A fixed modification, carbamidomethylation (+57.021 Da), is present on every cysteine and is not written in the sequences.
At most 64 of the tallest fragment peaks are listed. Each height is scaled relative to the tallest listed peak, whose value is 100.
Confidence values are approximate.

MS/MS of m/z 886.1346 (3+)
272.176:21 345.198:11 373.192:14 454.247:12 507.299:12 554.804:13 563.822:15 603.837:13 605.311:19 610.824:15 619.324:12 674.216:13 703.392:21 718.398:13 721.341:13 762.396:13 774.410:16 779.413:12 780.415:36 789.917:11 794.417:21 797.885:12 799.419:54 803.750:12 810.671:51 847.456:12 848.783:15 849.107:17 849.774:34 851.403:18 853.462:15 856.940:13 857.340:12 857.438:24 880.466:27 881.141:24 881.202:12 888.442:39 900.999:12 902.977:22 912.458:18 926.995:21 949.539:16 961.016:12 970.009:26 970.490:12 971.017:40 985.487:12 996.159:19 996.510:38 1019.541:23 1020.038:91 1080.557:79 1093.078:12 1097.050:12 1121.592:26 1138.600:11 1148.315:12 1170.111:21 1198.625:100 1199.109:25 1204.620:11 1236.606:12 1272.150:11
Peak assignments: no assignments
Match: none found
Neutral mass: 2655.382 Da

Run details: The sample was prepared from Adineta vaga. Recorded for this sample: material: whole animal soluble protein extract. The proteins underwent trypsin digestion. Run on timsTOF Pro.